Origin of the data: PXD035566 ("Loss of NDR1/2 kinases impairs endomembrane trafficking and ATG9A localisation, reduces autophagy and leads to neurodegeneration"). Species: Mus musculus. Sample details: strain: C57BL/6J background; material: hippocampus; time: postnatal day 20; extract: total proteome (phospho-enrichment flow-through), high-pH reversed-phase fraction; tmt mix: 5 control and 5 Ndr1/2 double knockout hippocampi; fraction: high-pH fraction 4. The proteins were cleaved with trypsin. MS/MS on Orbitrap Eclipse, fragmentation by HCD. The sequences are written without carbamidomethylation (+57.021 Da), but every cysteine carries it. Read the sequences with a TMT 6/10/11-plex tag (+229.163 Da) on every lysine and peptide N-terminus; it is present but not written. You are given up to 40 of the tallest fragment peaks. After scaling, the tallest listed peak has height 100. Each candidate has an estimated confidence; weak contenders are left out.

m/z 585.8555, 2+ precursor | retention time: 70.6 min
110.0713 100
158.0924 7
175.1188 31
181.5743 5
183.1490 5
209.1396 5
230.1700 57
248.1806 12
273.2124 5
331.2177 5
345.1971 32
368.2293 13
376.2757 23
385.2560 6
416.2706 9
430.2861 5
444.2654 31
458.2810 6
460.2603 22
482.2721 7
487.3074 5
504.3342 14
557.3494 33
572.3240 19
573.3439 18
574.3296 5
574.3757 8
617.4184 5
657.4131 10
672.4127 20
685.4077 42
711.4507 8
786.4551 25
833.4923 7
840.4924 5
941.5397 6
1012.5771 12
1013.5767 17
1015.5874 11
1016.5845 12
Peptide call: TEIVNPLR 0.99
Chemical formula: C49[13C]4H92N13[15N]O15
Error: -0.6 ppm
Bonds covered: 6 of 7
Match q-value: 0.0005
Fragment matches:
158.0924 → y1-NH3
175.1188 → y1
230.1700 → intact tag
331.2177 → b1
368.2293 → y3-NH3
385.2560 → y3
460.2603 → b2
482.2721 → y4-NH3
573.3439 → b3
672.4127 → b4
711.4507 → y6
786.4551 → b5
840.4924 → y7
Probably co-isolated: DVLQHVDTIQK/3 at m/z 585.34, with y1 376.2757, b2 444.2654, y2 504.3342, b3 557.3494, y3 617.4184, b4 685.4077, y5 833.4923